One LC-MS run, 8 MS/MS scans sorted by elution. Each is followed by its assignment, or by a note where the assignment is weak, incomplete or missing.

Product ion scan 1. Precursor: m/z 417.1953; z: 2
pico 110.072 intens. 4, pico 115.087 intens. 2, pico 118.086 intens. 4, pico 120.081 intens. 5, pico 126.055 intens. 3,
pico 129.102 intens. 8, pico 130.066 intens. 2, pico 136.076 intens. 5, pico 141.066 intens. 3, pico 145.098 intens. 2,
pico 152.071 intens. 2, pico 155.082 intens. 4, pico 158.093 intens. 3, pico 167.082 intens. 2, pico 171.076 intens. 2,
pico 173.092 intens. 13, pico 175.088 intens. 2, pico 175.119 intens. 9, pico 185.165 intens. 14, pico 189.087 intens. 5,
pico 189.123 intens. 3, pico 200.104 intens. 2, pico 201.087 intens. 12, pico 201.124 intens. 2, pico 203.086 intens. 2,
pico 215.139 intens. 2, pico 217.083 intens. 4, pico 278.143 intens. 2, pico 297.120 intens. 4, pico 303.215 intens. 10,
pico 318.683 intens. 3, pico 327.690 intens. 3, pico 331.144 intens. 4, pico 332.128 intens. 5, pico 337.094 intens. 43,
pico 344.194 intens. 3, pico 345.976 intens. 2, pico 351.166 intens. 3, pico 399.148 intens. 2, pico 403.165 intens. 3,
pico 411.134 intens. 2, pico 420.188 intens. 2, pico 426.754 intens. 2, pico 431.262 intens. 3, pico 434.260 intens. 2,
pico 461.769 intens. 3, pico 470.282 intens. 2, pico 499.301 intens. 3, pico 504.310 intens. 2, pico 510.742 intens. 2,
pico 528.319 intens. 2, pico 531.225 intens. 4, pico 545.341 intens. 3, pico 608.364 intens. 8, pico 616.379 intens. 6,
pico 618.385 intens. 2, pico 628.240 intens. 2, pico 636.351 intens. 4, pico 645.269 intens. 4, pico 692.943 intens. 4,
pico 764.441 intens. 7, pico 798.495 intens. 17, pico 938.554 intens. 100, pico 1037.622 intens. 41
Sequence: AEMAQNAV (0.90)
Chemical formula: C33H56N10O13S | Share of listed intensity explained: 12% | Cleavages seen: 6 of 7 | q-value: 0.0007 | Measured neutral mass: 832.376 Da
Annotated peaks: y1 118.086; y2 189.123; b2 201.087; b3 332.128; b4 403.165; b5 531.225; b6 645.269; b6-NH3 628.240; a2 173.092

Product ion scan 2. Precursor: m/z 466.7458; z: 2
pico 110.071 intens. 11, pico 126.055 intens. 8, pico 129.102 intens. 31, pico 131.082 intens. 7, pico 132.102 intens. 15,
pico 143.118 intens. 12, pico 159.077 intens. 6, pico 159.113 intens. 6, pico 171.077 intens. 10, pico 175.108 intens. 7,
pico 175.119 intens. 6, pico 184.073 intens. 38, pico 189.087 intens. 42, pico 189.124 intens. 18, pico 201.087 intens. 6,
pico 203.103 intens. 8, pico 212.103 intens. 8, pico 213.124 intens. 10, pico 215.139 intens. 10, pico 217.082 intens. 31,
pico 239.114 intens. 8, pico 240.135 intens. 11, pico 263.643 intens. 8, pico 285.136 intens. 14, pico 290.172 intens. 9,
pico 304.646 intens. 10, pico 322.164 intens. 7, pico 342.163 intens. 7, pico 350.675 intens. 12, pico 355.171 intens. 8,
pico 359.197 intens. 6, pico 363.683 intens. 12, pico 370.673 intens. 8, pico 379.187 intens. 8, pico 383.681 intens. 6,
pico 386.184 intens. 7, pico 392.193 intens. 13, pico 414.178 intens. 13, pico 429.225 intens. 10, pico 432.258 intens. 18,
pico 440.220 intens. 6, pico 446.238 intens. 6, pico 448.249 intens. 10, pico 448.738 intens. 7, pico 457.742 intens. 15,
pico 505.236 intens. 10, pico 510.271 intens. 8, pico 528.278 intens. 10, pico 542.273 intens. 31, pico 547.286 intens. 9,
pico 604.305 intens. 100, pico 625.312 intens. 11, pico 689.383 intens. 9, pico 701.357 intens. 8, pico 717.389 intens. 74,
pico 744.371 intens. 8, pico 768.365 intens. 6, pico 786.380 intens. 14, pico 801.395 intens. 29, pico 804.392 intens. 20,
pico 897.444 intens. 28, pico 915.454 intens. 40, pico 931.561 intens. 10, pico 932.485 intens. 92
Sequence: KEFHTTGL (0.99)
Chemical formula: C42H65N11O13 | Share of listed intensity explained: 34% | Cleavages seen: 6 of 7 | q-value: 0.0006 | Measured neutral mass: 931.477 Da
Annotated peaks: y1 132.102; y2 189.124; y3 290.172; y5 528.278; y7 804.392; b4 542.273; b5++ 322.164; b6 744.371; b7 801.395; y5-H2O 510.271; y7-H2O 786.380; b2-H2O 240.135; b5-H2O 625.312; b6-H2O++ 363.683; b7-H2O++ 392.193; precursor-H2O++ 457.742; precursor 932.485; internal FHT 386.184; internal EFH 414.178; imm H 110.071

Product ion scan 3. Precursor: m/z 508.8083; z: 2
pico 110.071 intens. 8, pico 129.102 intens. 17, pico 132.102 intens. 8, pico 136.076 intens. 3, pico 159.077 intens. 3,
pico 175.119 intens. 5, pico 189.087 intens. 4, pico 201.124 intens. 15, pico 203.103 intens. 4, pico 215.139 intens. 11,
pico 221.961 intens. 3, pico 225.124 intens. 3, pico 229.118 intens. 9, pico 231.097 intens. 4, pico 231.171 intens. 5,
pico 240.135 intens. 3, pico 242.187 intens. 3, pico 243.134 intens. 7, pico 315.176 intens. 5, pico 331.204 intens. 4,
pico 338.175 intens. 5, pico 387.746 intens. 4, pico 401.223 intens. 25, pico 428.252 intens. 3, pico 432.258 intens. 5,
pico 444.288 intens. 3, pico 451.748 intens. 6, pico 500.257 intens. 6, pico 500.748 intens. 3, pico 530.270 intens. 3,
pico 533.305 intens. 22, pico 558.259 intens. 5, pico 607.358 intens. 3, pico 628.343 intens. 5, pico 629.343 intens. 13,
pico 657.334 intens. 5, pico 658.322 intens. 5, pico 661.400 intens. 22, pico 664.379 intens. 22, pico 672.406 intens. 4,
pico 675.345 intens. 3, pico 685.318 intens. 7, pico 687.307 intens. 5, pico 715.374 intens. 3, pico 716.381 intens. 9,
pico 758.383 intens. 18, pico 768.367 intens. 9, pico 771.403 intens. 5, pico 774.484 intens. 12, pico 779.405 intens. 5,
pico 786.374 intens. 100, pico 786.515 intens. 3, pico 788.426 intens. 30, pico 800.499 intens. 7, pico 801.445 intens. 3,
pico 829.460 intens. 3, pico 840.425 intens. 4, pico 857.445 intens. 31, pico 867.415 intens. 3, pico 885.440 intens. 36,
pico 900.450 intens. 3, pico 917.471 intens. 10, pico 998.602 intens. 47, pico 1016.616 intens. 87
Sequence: ELIKTVASR (0.90)
Chemical formula: C44H81N13O14 | Share of listed intensity explained: 26% | Cleavages seen: 6 of 8 | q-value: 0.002 | Measured neutral mass: 1015.602 Da
Annotated peaks: y1 175.119; y4 432.258; y5 533.305; y6 661.400; y6++ 331.204; y7 774.484; y7++ 387.746; y8++ 444.288; b2 243.134; y3-H2O 315.176; b2-H2O 225.124; a2 215.139; precursor 1016.616
Apparently also in the isolation window: VETRDGQVI/2 at m/z 508.77, with y1 132.102; b2 229.118; y2 231.171; b7 786.374; y7 788.426; b8 885.440; y8 917.471

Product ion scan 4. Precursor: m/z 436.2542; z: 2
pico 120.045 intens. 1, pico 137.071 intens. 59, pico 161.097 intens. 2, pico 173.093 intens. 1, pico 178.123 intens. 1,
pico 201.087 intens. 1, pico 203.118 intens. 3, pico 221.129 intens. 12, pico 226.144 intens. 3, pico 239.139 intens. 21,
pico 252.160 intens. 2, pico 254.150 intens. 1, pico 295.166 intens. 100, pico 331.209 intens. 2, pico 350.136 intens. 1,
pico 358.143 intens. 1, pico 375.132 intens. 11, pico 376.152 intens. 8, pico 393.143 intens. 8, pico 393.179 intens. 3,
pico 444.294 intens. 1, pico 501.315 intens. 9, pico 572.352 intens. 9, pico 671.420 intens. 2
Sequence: EAVAGIVGR (0.60) / AEGLGLRVG (0.15) / EAVAGGRVL (0.10)
Measured neutral mass: 870.494 Da
Annotated peaks for the leading candidate: y3 331.209; y4 444.294; y5 501.315; y6 572.352; y7 671.420; b2 201.087; a2 173.093

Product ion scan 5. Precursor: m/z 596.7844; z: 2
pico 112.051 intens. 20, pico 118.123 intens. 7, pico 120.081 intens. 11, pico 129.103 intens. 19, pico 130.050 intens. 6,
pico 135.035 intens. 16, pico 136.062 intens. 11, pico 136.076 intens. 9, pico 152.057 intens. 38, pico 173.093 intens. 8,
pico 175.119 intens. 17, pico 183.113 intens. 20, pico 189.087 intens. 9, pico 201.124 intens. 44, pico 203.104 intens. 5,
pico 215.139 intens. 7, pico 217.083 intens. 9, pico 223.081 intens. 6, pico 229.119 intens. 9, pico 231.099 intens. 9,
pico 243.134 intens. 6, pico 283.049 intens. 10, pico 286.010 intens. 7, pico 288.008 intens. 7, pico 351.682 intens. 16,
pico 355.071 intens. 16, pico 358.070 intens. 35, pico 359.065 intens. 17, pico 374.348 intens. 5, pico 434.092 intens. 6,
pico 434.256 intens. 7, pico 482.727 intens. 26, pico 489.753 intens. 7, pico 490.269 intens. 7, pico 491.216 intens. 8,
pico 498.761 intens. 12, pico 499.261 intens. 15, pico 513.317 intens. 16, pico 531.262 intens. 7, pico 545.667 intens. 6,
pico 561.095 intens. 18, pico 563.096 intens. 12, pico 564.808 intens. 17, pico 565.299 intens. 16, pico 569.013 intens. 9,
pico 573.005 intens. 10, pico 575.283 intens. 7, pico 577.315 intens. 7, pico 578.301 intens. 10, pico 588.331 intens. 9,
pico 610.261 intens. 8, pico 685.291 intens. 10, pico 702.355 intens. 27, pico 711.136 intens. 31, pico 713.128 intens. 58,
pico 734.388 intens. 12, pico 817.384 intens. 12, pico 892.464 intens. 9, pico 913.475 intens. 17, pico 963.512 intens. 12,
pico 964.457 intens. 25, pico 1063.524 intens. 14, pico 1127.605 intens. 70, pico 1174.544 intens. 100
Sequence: EVFDHMMKR (0.99)
Chemical formula: C51H81N15O14S2 | Share of listed intensity explained: 23% | Cleavages seen: 7 of 8 | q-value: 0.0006 | Measured neutral mass: 1191.554 Da
Annotated peaks: y1 175.119; y3 434.256; y4 565.299; y5 702.355; y5++ 351.682; y6 817.384; y7 964.457; y7++ 482.727; y8 1063.524; b2 229.119; b4 491.216; b5-H2O 610.261; a2 201.124; imm F 120.081

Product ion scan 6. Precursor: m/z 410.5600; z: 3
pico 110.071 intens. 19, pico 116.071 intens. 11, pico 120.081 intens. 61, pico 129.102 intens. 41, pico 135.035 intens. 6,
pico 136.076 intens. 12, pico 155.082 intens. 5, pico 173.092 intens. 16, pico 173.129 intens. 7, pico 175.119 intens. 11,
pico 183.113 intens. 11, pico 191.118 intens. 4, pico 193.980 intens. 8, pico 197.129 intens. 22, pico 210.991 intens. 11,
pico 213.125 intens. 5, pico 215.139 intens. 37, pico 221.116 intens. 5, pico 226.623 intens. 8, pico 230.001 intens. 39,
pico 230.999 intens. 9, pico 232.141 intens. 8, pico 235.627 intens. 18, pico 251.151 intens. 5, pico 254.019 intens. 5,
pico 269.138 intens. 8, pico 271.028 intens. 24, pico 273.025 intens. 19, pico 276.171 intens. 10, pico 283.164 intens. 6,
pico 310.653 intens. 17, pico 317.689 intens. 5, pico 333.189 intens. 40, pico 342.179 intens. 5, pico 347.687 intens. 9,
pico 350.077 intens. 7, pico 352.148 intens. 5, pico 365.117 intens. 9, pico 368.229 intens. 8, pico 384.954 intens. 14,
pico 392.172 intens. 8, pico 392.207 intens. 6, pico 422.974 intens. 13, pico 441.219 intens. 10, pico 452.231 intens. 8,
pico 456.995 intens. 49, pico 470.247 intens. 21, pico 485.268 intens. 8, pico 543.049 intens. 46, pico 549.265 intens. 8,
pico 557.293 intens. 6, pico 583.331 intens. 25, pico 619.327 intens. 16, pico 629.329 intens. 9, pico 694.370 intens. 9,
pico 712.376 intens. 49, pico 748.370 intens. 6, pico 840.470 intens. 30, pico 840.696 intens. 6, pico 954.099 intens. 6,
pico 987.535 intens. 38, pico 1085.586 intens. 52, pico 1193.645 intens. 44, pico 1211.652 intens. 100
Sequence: ELFKELHTGR (0.99)
Chemical formula: C55H88N16O16 | Share of listed intensity explained: 36% | Cleavages seen: 8 of 9 | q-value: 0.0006 | Measured neutral mass: 1228.658 Da
Annotated peaks: y1 175.119; y2 232.141; y3 333.189; y4 470.247; y4++ 235.627; y5 583.331; y6 712.376; y7 840.470; y8 987.535; y4-H2O++ 226.623; y5-H2O++ 283.164; y6-H2O 694.370; y6-H2O++ 347.687; y8-H2O++ 485.268; b5-H2O 629.329; a2 215.139; imm H 110.071; imm F 120.081

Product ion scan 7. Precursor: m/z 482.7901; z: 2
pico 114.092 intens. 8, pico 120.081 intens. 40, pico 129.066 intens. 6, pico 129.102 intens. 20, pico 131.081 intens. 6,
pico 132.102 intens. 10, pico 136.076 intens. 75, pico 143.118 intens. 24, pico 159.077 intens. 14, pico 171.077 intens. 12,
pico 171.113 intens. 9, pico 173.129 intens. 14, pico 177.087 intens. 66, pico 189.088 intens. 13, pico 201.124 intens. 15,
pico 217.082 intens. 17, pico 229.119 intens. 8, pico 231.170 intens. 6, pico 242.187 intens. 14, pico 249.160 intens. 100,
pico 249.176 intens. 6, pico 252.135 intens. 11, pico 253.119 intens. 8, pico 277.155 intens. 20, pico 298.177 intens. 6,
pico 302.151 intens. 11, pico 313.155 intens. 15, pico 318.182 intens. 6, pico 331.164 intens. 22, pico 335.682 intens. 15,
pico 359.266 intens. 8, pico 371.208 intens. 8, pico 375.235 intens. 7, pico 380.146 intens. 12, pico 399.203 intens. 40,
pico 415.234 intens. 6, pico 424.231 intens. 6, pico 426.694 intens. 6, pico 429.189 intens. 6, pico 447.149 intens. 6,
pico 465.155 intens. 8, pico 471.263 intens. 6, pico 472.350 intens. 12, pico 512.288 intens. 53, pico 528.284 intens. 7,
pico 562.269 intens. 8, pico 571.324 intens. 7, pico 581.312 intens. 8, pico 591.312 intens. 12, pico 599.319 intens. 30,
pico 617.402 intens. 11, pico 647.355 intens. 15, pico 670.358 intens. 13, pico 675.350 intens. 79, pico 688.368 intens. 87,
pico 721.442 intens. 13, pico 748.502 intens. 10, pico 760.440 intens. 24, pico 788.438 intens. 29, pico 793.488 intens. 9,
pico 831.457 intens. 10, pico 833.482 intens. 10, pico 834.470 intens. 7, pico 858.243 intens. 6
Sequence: TDYILKVL (0.90)
Chemical formula: C46H77N9O13 | Share of listed intensity explained: 15% | Cleavages seen: 6 of 7 | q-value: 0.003 | Measured neutral mass: 963.566 Da
Annotated peaks: y1 132.102; y2 231.170; y3 359.266; y4 472.350; y6 748.502; b2 217.082; b3 380.146; b7 833.482; y1-H2O 114.092; a2 189.088; imm Y 136.076

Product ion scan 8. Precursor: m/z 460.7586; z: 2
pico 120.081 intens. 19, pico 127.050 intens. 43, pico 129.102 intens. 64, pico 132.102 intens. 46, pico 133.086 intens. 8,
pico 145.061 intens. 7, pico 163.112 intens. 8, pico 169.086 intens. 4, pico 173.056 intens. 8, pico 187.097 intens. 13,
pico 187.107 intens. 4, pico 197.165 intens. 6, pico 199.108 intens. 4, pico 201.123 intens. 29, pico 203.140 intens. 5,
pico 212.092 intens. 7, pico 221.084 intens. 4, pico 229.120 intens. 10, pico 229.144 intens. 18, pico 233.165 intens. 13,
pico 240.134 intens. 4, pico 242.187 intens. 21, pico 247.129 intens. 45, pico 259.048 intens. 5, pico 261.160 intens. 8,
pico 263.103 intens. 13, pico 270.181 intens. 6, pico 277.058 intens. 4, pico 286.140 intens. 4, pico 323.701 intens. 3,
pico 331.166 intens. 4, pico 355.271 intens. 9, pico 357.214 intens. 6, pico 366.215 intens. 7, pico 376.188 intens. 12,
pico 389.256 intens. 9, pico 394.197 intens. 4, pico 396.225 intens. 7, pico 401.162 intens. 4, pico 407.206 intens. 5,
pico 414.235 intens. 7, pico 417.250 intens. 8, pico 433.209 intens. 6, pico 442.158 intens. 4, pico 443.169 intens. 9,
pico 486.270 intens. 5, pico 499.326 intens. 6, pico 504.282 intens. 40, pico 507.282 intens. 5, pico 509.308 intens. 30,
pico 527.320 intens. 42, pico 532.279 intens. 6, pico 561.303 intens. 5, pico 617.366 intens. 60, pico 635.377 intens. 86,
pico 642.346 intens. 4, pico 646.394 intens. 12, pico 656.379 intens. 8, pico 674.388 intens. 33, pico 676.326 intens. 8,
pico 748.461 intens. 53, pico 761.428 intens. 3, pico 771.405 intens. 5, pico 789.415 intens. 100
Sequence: GDIKLFDL (0.99)
Chemical formula: C43H69N9O13 | Share of listed intensity explained: 70% | Cleavages seen: 6 of 7 | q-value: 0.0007 | Measured neutral mass: 919.503 Da
Annotated peaks: y1 132.102; y2 247.129; y3 394.197; y4 507.282; y5 635.377; y6 748.461; b2 173.056; b3 286.140; b4 414.235; b5 527.320; b6 674.388; b7 789.415; y2-H2O 229.120; y3-H2O 376.188; y5-H2O 617.366; b4-H2O 396.225; b4-NH3++ 199.108; b5-H2O 509.308; b6-H2O 656.379; b7-H2O 771.405; a2 145.061; a5 499.326; a6 646.394; internal LF-CO 233.165; internal IK 242.187; internal LF 261.160; internal FD 263.103; internal IKL 355.271; internal DIK 357.214; internal KLF 389.256; internal KLFD 504.282; imm F 120.081

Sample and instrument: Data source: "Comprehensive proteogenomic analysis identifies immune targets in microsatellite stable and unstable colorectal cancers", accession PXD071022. Derived from Homo sapiens. Experimental condition: material: primary tumor tissue (colon); clinical group: colorectal adenocarcinoma; extract: HLA class I peptides (W6/32 immunoprecipitation). A protease was not used on the sample before the peptides were measured. For these measurements the instrument was Orbitrap Ascend.